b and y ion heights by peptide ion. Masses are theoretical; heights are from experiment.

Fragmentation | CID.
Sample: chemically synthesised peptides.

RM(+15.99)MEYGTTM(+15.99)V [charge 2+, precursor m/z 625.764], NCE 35
265.12	38	y(2)
366.17	27	y(3)
435.18	8	b(3)
467.22	10	y(4)
493.71	8	b(8)²⁺
524.24	12	y(5)
564.23	40	b(4)
567.22	100	b(9)²⁺
687.30	32	y(6)
727.29	38	b(5)
784.31	12	b(6)
816.34	5	y(7)
885.36	45	b(7)
986.41	58	b(8)
1133.44	5	b(9)

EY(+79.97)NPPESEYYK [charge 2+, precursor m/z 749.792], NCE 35
310.18	4	y(2)
373.08	4	b(2)
458.21	1	y(7)²⁺
473.24	9	y(3)
487.12	14	b(3)
506.73	14	y(8)²⁺
563.76	4	y(9)²⁺
584.18	2	b(4)
602.28	10	y(4)
685.27	3	y(10)²⁺
689.31	20	y(5)
810.27	2	b(6)
818.36	3	y(6)
897.30	2	b(7)
915.41	29	y(7)
1012.46	100	y(8)
1026.35	1	b(8)
1126.51	11	y(9)
1189.41	1	b(9)
1352.47	3	b(10)

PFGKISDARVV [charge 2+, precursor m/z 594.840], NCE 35
217.15	13	y(2)
245.13	10	b(2)
302.15	8	b(3)
373.26	2	y(3)
380.22	2	y(7)²⁺
430.24	24	b(4)
444.29	100	y(4)
472.78	19	y(9)²⁺
486.77	10	b(9)²⁺
536.30	20	b(10)²⁺
543.33	18	b(5)
546.31	24	y(10)²⁺
559.32	10	y(5)
630.36	4	b(6)
646.35	49	y(6)
745.39	60	b(7)
759.44	52	y(7)
816.43	2	b(8)
887.53	6	y(8)
944.55	24	y(9)
1091.62	2	y(10)

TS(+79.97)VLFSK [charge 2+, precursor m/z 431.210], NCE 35
147.11	5	y(1)
234.14	17	y(2)
269.05	14	b(2)
368.12	6	b(3)
381.21	100	y(3)
481.21	9	b(4)
494.30	31	y(4)
593.37	34	y(5)
628.27	2	b(5)
715.31	2	b(6)
760.36	4	y(6)

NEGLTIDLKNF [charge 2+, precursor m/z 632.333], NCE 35
244.09	26	b(2)
280.13	23	y(2)
301.11	35	b(3)
375.21	3	y(6)²⁺
408.22	34	y(3)
414.20	32	b(4)
425.74	1	y(7)²⁺
482.28	1	y(8)²⁺
492.77	9	b(9)²⁺
510.79	3	y(9)²⁺
515.25	15	b(5)
521.31	26	y(4)
549.79	45	b(10)²⁺
575.31	11	y(10)²⁺
636.34	2	y(5)
743.36	18	b(7)
749.42	40	y(6)
850.47	100	y(7)
856.44	16	b(8)
963.55	9	y(8)
984.54	60	b(9)
1020.57	54	y(9)
1098.58	16	b(10)
1149.61	1	y(10)

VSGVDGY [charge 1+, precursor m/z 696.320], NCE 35
239.10	3	y(2)
244.13	13	b(3)
343.20	38	b(4)
354.13	18	y(3)
453.20	6	y(4)
458.22	100	b(5)
510.22	34	y(5)
515.25	41	b(6)
597.25	20	y(6)

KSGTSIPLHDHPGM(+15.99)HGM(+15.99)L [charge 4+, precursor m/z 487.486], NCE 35
279.14	3	y(2)
336.16	4	y(3)
387.67	31	y(7)²⁺
388.50	22	y(10)³⁺
391.87	3	b(11)³⁺
392.73	1	b(8)²⁺
426.19	3	y(11)³⁺
443.23	11	b(13)³⁺
458.54	75	y(12)³⁺
461.24	19	b(5)
473.22	3	y(4)
513.71	4	y(9)²⁺
518.77	2	b(10)²⁺
537.93	7	b(15)³⁺
556.94	12	b(16)³⁺
558.93	1	y(15)³⁺
574.32	31	b(6)
577.94	5	y(16)³⁺
582.24	11	y(10)²⁺
587.30	22	b(11)²⁺
605.95	26	b(17)³⁺
606.95	39	y(17)³⁺
638.78	7	y(11)²⁺
687.31	100	y(12)²⁺
743.85	2	y(13)²⁺
774.33	4	y(7)
787.37	4	y(14)²⁺
911.39	1	y(8)

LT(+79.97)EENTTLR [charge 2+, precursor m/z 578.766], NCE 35
175.12	15	y(1)
245.65	2	y(4)²⁺
288.20	23	y(2)
295.11	25	b(2)
367.20	3	y(6)²⁺
389.25	66	y(3)
424.15	11	b(3)
431.72	15	y(7)²⁺
490.30	55	y(4)
553.19	33	b(4)
604.34	71	y(5)
667.23	18	b(5)
733.38	85	y(6)
768.28	11	b(6)
862.43	100	y(7)
869.33	5	b(7)
982.41	8	b(8)
1043.44	16	y(8)

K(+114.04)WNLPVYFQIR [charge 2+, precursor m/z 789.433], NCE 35
288.20	1	y(2)
416.26	5	y(3)
429.22	12	b(2)
543.27	9	b(3)
563.33	13	y(4)
645.84	1	b(9)²⁺
656.35	42	b(4)
726.39	12	y(5)
753.40	3	b(5)
825.46	3	y(6)
852.47	7	b(6)
922.51	100	y(7)
1015.54	7	b(7)
1035.60	19	y(8)
1149.64	34	y(9)
1162.60	5	b(8)
1290.66	1	b(9)
1335.72	2	y(10)
1403.75	3	b(10)